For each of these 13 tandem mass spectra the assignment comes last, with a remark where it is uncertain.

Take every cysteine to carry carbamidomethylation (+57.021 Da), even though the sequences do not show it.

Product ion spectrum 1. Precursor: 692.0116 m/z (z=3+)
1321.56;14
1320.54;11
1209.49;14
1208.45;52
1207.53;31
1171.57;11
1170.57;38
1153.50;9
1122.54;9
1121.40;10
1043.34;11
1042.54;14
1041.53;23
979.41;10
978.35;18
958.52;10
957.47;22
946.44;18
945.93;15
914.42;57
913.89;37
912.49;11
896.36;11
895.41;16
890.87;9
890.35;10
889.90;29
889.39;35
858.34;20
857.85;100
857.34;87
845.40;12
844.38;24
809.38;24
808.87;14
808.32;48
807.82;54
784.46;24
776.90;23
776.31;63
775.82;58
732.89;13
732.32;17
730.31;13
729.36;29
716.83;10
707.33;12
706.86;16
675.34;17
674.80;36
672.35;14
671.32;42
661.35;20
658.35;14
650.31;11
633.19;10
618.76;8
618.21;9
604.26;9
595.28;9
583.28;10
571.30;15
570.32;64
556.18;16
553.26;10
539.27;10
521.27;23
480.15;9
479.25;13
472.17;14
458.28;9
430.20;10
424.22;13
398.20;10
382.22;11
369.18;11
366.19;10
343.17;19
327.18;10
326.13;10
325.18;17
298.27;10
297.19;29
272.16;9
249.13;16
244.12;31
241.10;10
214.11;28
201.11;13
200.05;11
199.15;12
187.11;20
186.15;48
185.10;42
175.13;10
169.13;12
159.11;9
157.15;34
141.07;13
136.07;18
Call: DAGLTPAQISYIN(+0.98)AHGTSTR
Posterior probability: 0.85
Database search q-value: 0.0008
Protein match: 3-oxoacyl-[acyl-carrier-protein] synthase 2 (Tery_0451, Q119B4)
Fragment annotation: immonium Y (136.07), y1-H2O (157.15), a2 (159.11), y1 (175.13), b3 (244.12), b5 (458.28), y5 (521.27), y11++ (604.26), y6 (658.35), y7 (729.36), y7 iso1 (730.31), y8 (844.38), y8 iso1 (845.40), y9 (957.47), y9 iso1 (958.52), y11 (1207.53), y12 (1320.54)

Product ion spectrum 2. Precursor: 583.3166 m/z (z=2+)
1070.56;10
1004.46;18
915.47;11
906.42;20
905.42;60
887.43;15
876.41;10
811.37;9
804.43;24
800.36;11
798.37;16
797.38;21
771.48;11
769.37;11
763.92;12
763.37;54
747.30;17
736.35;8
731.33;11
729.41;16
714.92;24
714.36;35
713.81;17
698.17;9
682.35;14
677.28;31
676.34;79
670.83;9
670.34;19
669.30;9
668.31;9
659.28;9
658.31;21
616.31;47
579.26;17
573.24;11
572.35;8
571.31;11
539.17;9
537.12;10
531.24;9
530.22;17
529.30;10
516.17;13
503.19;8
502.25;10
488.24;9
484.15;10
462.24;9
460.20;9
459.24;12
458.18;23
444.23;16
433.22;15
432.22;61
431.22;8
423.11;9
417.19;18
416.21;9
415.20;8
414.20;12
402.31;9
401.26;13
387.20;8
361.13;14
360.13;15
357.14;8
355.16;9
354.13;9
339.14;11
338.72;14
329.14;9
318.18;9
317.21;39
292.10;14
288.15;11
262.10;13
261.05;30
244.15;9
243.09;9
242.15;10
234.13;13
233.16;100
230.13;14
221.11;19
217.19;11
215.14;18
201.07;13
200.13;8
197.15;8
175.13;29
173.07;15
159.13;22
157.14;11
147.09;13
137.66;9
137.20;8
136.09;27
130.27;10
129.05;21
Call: FLTGAPFN(+0.98)GLK
Posterior probability: 0.98
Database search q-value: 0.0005
Protein match: 9,9'-di-cis-zeta-carotene desaturase (Tery_3954, Q10XP3)
Fragment annotation: y1-H2O (129.05), y1 (147.09), a2 (233.16), y2-H2O (242.15), b2 (261.05), y3 (317.21), b4-H2O (401.26), y4-H2O (414.20), y4 (432.22), y4 iso1 (433.22), y5 (579.26), y6 (676.34), y6 iso1 (677.28), y7 (747.30), y8 (804.43), y9-H2O (887.43), y9 (905.42)

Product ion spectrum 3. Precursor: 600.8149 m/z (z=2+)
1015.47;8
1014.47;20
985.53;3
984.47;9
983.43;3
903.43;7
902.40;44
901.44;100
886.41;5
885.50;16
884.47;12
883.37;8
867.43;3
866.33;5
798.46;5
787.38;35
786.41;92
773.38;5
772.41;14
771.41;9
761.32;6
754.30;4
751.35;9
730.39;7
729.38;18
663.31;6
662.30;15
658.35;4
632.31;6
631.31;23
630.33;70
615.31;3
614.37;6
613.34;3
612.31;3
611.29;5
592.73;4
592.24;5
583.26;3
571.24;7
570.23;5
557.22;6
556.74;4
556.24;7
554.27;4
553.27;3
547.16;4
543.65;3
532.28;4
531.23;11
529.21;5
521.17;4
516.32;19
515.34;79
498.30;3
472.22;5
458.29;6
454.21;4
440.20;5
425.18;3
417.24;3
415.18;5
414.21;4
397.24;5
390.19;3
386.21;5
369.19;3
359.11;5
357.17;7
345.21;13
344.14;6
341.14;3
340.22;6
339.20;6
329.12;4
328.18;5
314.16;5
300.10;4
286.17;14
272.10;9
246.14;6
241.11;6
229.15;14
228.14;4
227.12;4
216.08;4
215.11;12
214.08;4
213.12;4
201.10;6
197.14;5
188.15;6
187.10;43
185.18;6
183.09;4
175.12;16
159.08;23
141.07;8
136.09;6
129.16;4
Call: GEIDGVN(+0.98)GIVAR
Posterior probability: 0.98
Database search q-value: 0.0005
Protein match: OpcA protein (Tery_0685, Q118F2)
Fragment annotation: a2 (159.08), y1 (175.12), b2 (187.10), y2-H2O (228.14), y2-NH3 (229.15), y2 (246.14), a3 (272.10), b3 (300.10), y3-NH3 (328.18), y3 (345.21), b4-H2O (397.24), b4 (415.18), b5-H2O (454.21), y4 (458.29), b5 (472.22), y5-NH3 (498.30), y5 (515.34), y5 iso1 (516.32), b6-H2O (553.27), b6 (571.24), y6-NH3 (613.34), y6 (630.33), y6 iso1 (631.31), y7 (729.38), y7 iso1 (730.39), y8 (786.41), y8 iso1 (787.38), y9-H2O (883.37), y9-NH3 (884.47), y9 (901.44), y9 iso1 (902.40), y10 (1014.47), y10 iso1 (1015.47)

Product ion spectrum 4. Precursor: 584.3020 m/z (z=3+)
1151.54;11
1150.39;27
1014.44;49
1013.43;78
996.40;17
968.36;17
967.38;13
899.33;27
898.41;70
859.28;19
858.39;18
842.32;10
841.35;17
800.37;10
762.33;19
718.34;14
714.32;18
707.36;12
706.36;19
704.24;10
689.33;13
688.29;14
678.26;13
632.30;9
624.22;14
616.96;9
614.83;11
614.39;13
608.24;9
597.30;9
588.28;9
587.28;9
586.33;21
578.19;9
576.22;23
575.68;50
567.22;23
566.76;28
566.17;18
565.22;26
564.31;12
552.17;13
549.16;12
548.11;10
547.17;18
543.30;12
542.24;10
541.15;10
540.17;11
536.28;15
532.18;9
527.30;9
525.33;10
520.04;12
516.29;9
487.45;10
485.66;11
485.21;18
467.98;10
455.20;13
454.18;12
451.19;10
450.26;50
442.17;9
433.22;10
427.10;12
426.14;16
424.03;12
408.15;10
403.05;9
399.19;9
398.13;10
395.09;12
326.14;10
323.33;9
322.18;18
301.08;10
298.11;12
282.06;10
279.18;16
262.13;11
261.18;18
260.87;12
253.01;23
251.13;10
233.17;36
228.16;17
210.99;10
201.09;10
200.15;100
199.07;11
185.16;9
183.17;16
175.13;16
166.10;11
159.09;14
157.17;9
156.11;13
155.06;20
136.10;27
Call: NILFIHN(+0.98)GYIDQFR
Posterior probability: 0.95
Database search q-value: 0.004
Protein match: Glutamine amidotransferase type-2 domain-containing protein (Tery_2254, Q112U1)
Fragment annotation: immonium Y (136.10), y1 (175.13), a2 (200.15), b2 (228.16), y2 (322.18), y3-NH3 (433.22), y3 (450.26), y3 iso1 (451.19), y4 (565.22), y9++ (575.68), y10++ (632.30), y5 (678.26), y12++ (762.33), y6 (841.35), y6 iso1 (842.32), y7 (898.41), y7 iso1 (899.33), y8 (1013.43), y8 iso1 (1014.44)

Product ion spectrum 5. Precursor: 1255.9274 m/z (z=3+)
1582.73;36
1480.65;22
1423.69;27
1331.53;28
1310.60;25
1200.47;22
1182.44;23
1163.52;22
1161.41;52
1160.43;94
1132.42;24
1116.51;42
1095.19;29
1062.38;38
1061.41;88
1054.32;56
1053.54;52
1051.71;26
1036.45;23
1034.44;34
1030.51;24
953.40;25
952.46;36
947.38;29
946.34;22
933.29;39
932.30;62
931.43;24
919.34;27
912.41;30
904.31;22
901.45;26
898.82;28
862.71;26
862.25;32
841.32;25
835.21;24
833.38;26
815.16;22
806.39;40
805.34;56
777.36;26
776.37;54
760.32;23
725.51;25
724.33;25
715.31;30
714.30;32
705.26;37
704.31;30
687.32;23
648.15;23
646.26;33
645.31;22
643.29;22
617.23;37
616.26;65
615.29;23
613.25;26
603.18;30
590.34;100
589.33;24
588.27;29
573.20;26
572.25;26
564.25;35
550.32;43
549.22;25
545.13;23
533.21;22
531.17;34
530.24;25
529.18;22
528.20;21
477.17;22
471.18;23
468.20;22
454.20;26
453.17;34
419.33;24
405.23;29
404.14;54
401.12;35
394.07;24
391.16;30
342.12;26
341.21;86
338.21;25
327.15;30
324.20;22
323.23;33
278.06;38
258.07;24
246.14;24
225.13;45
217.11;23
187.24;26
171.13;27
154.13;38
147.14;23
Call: SHLDYCGVEVSTFNNIAYLTGNQQTFTNWASVK isolated at M+1
Posterior probability: 0.90
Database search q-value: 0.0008
Protein match: Uncharacterized protein (Tery_3104, Q10ZT7)
Fragment annotation: y1 (147.14), b2 (225.13), y2 (246.14), b3 (338.21), y4 (404.14), b4 (453.17), b9++ (531.17), y5-H2O (572.25), a5 (588.27), y5 (590.34), b5 (616.26), y6-NH3 (687.32), y6 (704.31), b6 (776.37), b6 iso1 (777.36), y7 (805.34), b7 (833.38), b15++ (862.25), b8 (932.30), b8 iso1 (933.29), y8 (952.46), y8 iso1 (953.40), y9-NH3 or b18++ (1036.45), y9 (1053.54), b9 (1061.41), b9 iso1 (1062.38), b10 (1160.43), b10 iso1 (1161.41), y10-H2O (1163.52), y12 (1423.69), y13 (1480.65)

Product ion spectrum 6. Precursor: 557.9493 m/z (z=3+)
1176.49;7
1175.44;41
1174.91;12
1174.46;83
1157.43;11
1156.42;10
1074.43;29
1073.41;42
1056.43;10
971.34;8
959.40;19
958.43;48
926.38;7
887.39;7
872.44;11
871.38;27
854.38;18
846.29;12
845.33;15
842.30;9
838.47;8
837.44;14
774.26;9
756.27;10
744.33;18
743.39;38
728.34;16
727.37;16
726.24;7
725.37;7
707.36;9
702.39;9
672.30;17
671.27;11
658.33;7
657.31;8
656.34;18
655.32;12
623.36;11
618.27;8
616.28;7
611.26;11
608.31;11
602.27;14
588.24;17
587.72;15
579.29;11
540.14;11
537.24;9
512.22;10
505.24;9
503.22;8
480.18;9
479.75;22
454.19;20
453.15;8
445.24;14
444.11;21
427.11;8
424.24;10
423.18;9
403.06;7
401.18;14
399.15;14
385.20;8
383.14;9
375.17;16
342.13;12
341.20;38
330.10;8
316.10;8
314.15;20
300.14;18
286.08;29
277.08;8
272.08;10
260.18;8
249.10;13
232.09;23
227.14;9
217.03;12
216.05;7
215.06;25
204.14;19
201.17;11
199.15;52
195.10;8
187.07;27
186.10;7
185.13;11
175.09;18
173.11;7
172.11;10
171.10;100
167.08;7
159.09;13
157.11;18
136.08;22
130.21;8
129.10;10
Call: VVDAITDSQAW(+31.99)LHGK
Posterior probability: 0.90
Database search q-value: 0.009
Protein match: Nitrogenase molybdenum-iron protein beta chain (nifK, O84930)
Fragment annotation: y1-H2O (129.10), a2 (171.10), y2-NH3 (187.07), b2 (199.15), y2 (204.14), b3 (314.15), y3 (341.20), b4 (385.20), b8++ (401.18), y4 (454.19), y8++ (479.75), y9++ (537.24), y10++ (588.24), y5-NH3 (655.32), y5 (672.30), y6-H2O (725.37), y6 (743.39), y6 iso1 (744.33), y7 (871.38), y7 iso1 (872.44), y8 (958.43), y8 iso1 (959.40), y9 (1073.41), y9 iso1 (1074.43), y10 (1174.46)

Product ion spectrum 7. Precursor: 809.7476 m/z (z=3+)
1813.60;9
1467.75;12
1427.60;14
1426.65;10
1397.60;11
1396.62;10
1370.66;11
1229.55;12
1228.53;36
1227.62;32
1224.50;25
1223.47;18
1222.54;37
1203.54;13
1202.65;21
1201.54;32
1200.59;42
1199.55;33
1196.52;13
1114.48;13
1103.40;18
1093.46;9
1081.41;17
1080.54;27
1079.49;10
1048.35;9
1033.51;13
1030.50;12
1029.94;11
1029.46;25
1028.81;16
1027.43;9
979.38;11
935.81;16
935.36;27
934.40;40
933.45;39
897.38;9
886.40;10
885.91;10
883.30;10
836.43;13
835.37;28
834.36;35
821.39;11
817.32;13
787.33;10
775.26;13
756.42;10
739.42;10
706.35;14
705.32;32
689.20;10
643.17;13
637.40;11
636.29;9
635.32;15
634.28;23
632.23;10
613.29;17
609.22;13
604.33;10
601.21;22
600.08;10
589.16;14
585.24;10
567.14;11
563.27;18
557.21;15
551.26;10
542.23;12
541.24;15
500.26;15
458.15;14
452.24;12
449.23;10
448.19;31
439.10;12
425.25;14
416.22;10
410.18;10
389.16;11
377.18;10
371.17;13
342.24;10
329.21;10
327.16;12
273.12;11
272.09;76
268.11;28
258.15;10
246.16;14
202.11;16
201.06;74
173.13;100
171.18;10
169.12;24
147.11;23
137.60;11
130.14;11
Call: not identified

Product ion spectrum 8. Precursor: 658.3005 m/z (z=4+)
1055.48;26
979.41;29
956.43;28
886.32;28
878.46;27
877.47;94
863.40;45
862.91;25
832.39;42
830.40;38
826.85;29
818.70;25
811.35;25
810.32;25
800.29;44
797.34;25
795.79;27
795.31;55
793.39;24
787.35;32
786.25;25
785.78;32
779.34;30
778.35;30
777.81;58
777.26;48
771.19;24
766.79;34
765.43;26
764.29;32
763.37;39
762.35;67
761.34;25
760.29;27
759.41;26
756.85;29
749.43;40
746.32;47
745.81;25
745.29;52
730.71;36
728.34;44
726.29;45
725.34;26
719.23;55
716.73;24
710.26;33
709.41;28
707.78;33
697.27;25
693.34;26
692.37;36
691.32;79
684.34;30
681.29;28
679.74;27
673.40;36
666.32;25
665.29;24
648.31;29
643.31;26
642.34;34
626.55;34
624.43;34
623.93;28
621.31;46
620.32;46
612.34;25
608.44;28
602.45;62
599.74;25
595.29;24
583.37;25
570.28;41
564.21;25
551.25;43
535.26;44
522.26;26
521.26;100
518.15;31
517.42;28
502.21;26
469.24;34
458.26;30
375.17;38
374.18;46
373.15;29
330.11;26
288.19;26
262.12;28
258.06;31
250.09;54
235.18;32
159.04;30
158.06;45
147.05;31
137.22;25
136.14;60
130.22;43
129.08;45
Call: NYKEPFQAVSSSM(+15.99)TEDAAVFGGLK and a calcium ion in place of two protons (+37.947 Da), position not fixed by the fragments
Posterior probability: 0.90
Protein match: Nitrogenase molybdenum-iron protein beta chain (nifK, O84930)
Fragment annotation: y1-H2O (129.08), immonium Y (136.14), y1 (147.05), a2 (250.09), y4 (374.18), y5 (521.26), y5 iso1 (522.26), b4 (535.26), y6 (620.32), y7-H2O (673.40), y7 (691.32), y7 iso1 (692.37), y8 (762.35), y8 iso1 (763.37), y15++ (777.81), b6 (779.34), y16++ (826.85), y9 (877.47), y9 iso1 (878.46), b19++ (1055.48)

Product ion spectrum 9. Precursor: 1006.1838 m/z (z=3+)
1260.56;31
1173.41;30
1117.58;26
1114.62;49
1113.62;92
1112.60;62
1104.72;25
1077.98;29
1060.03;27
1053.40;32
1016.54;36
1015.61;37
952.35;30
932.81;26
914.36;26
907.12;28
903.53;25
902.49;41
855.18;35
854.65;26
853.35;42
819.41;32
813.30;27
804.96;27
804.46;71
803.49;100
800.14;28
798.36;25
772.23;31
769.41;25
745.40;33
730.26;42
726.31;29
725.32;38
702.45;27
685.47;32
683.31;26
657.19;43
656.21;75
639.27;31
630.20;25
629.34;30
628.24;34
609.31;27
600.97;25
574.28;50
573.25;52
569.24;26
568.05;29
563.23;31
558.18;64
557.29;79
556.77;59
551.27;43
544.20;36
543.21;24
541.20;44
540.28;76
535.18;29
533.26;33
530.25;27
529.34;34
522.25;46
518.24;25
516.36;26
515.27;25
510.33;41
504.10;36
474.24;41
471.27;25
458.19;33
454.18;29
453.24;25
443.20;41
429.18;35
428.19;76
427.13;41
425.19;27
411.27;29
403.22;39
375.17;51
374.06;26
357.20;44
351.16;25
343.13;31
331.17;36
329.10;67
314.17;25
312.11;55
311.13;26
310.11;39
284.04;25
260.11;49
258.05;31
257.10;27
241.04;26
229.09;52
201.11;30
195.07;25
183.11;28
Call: DIAQEVISTLGNN(+0.98)GTFENPIVTEVVDLK
Posterior probability: 0.55
Next best: DIAQEVISTLGNNGTFEN(+0.98)PIVTEVVDLK 0.15; DIAQEVISTLGN(+0.98)NGTFENPIVTEVVDLK 0.10; DIAQ(+0.98)EVISTLGNNGTFENPIVTEVVDLK 0.10
Protein match: Peptide methionine sulfoxide reductase MsrA (msrA, Q119G2)
Fragment annotation for the leading candidate: a2 (201.11), b2 (229.09), y2 (260.11), y3 (375.17), b4 (428.19), y4 (474.24), b5 (557.29), y5 (573.25), b6 (656.21), y6 (702.45), b7 (769.41), y7 (803.49), y8 (902.49), y8 iso1 (903.53), y9 (1015.61), y10 (1112.60)

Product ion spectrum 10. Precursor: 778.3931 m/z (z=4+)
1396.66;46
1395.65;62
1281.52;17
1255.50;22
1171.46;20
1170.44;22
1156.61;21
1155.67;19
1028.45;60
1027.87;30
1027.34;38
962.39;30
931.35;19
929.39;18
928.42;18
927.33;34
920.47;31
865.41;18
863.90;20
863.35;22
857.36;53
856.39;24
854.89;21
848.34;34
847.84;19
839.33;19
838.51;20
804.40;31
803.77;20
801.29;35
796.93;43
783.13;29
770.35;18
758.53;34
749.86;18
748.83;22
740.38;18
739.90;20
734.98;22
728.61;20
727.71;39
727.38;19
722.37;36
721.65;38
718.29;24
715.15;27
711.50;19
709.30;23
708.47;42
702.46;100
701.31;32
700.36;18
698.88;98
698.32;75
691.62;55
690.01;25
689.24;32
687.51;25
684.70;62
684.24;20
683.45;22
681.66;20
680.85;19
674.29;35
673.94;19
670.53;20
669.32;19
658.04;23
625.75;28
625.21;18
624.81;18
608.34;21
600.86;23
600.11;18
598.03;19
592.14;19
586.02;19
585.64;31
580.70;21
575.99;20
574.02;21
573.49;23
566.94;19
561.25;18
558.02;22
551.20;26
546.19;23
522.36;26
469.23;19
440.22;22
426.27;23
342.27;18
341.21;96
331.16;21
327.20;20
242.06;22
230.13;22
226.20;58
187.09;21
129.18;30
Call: IKPQSESSANETLTQTPQTNVEEEKPPK
Posterior probability: 0.99
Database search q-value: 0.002
Protein match: Tetratricopeptide TPR_2 (Tery_3314, Q10ZA6)
Fragment annotation: y2-H2O (226.20), b2 (242.06), y3 (341.21), y4 (469.23), b6 (683.45), y12++ (698.32), y6 (727.38), b14-H2O++ (734.98), b7 (770.35), y7 (856.39), b8 (857.36), y15++ (863.35), y16++ (920.47), y10 (1170.44), b12-NH3 (1255.50), y12 (1395.65), y12 iso1 (1396.66)

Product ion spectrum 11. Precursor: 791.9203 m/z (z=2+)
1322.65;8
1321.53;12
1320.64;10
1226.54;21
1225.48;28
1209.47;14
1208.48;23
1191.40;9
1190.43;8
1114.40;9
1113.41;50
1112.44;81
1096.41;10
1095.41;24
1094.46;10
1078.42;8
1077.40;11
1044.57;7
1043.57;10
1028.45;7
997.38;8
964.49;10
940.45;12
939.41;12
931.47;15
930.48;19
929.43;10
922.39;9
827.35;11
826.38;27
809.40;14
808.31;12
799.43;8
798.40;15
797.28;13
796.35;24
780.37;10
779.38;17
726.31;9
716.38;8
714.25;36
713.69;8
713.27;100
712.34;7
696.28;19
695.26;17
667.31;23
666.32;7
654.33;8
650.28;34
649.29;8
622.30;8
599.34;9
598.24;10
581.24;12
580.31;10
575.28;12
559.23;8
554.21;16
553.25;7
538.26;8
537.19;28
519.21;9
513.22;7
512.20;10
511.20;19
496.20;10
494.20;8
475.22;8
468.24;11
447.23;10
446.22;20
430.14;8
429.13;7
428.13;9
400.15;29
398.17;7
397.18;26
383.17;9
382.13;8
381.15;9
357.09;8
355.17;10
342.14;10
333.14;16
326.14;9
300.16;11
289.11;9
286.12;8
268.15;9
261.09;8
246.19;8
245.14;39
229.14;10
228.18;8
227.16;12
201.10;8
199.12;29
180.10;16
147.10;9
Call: LN(+0.98)GNPGLENSDILII
Posterior probability: 0.95
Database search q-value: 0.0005
Protein match: Hemolysin-type calcium-binding region (Tery_1355, Q116A6)
Fragment annotation: a2 (201.10), y2-H2O (227.16), b2 (229.14), y2 (245.14), b3-H2O (268.15), b3 (286.12), b4-NH3 (383.17), b4 (400.15), b6-NH3 (537.19), b6-NH3 iso1 (538.26), b6 (554.21), b7-H2O (649.29), b7-NH3 (650.28), b7 (667.31), b8 (796.35), b8 iso1 (797.28), b10 (997.38), b11-H2O (1094.46), b11-NH3 (1095.41), b11-NH3 iso1 (1096.41), b11 (1112.44), b11 iso1 (1113.41), b12-NH3 (1208.48), b12-NH3 iso1 (1209.47), b12 (1225.48), b12 iso1 (1226.54), b13-H2O (1320.64)

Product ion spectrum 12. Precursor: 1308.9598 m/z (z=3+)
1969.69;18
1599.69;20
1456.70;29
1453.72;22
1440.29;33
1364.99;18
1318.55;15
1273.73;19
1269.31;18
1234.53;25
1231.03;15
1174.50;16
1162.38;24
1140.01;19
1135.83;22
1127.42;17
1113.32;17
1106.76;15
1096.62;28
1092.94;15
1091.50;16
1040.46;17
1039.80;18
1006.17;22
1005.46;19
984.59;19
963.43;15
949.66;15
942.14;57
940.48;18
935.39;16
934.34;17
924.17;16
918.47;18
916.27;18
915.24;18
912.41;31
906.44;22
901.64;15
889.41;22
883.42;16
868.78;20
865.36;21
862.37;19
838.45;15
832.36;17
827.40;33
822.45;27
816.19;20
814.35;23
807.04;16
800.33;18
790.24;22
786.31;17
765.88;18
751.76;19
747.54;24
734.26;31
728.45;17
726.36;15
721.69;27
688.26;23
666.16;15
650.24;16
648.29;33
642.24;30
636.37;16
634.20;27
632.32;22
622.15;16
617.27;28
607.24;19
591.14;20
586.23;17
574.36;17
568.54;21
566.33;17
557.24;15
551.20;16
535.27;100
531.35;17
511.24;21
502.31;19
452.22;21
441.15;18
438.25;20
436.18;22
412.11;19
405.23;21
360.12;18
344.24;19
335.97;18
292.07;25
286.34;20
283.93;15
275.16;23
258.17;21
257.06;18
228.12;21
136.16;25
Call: YQINSGAQVIQMFDSWAGQLSPQDYETFALPYQK isolated at M+1
Posterior probability: 0.90
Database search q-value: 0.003
Protein match: Uroporphyrinogen decarboxylase (hemE, Q114U6)
Fragment annotation: y2 (275.16), b2 (292.07), b3 (405.23), y3 (438.25), y4 (535.27), y5 (648.29), b7 (734.26), y13++ (800.33), b8 (862.37), y9 (1096.62), y13 (1599.69)

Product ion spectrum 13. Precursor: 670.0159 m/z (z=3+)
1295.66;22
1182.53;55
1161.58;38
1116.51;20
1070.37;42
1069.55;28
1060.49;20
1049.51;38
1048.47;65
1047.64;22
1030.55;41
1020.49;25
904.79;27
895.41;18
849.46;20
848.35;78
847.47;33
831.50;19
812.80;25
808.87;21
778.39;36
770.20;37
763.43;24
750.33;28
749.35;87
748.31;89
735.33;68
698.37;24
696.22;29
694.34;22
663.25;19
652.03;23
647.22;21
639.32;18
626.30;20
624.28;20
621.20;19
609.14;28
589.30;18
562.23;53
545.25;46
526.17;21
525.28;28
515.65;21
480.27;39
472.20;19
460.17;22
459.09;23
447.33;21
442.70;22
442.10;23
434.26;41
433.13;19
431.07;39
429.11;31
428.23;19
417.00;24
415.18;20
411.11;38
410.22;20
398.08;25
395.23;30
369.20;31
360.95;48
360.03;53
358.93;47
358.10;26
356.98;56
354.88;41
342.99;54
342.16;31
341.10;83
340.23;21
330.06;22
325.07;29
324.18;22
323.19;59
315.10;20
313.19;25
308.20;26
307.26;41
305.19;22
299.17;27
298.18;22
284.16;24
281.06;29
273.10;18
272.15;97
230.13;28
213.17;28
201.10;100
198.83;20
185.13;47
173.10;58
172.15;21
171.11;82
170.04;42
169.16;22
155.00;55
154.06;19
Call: AEALVNDILSLVWQETGK with a sodium ion in place of a proton (+21.982 Da); the site is not settled
Posterior probability: 0.90
Protein match: Band 7 protein (Tery_0314, Q119N4)
Fragment annotation: a2 (173.10), b2 (201.10), b3 (272.15), y3 (305.19), y4 (434.26), y5 (562.23), b7 (735.33), y6 (748.31), y7 (847.47), b8 (848.35), b8 iso1 (849.46), y9 (1047.64), b10 (1048.47), b10 iso1 (1049.51), b11 (1161.58)

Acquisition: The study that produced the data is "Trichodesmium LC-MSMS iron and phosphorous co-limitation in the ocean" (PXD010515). Taxon: Trichodesmium erythraeum IMS101. Conditions of this sample: strain: IMS101. Cleaved with trypsin. Tandem mass spectra were obtained on Orbitrap Fusion. Fragment m/z values are accurate only to about 0.5.